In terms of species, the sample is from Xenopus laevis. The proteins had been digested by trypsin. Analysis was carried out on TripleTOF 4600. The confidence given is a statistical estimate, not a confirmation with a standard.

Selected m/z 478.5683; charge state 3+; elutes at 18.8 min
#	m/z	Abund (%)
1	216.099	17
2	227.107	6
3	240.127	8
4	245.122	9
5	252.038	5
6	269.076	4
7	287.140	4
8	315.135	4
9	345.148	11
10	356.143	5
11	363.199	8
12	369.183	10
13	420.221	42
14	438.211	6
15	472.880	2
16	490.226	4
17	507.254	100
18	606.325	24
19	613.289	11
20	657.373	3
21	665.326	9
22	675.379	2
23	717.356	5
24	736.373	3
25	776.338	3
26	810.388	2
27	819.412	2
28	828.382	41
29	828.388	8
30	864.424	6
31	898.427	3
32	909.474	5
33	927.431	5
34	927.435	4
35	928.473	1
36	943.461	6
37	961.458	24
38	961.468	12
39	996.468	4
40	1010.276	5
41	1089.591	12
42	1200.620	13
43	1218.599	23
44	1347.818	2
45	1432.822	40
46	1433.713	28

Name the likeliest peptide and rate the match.
SQEKPEEVSGTSR (firm)

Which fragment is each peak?
363.199 y_3
420.221 y_4
507.254 y_5
606.325 y_6
961.458 y_9
1218.599 y_11
216.099 b_2
828.382 b_7
927.435 b_8
245.122 y_2-NH3
490.226 y_5-NH3
717.356 y_7-H2O
943.461 y_9-H2O
665.326 y_12-NH3++
996.468 b_9-H2O
356.143 int. PEE

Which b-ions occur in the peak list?
b2, b7 and b8.